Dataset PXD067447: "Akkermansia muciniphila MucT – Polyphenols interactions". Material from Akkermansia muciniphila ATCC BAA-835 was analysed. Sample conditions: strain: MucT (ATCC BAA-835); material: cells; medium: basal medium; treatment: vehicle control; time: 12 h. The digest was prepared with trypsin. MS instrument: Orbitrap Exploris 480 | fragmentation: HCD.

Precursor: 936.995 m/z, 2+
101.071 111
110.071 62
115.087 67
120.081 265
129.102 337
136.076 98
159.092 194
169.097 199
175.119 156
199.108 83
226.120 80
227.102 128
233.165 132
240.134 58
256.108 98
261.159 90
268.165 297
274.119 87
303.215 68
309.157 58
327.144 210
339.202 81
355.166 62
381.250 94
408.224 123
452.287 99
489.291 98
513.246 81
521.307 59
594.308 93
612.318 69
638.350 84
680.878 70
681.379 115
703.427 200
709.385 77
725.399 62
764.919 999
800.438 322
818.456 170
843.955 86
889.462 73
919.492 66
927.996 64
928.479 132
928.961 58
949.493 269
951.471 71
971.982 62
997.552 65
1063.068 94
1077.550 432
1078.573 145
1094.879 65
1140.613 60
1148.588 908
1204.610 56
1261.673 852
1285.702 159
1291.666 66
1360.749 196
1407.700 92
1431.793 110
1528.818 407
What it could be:
1. WSAPAVLAQMDTLWKR: 99%
Mods: none
Molecular formula: C86H133N23O22S
Calculated monoisotopic mass: 1871.9716 Da
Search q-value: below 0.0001
Protein match: Tetratricopeptide TPR_2 repeat protein (Amuc_0544, B2UP12)
Neutral mass: 1871.975 Da
Marked peaks: y(1) at 175.119 | y(2) at 303.215 | y(3) at 489.291 | y(5) at 703.427 | y(6) at 818.456 | y(7) at 949.493 | y(8) at 1077.550 | y(9) at 1148.588 | y(10) at 1261.673 | y(11) at 1360.749 | y(11)++ at 680.878 | y(13) at 1528.818 | y(13)++ at 764.919 | y(14)++ at 800.438 | y(15)++ at 843.955 | b(2) at 274.119 | b(5) at 513.246 | b(6) at 612.318 | b(7) at 725.399 | b(2)-H2O at 256.108 | b(3)-H2O at 327.144 | b(6)-H2O at 594.308 | precursor-H2O++ at 927.996 | precursor-NH3++ at 928.479 | internal AP at 169.097 | internal APA at 240.134 | internal PAV at 268.165 | internal APAV at 339.202 | internal PAVL at 381.250 | internal PAVLA at 452.287 | immonium Q at 101.071 | immonium W at 159.092 | y(11)++ M+1 at 681.379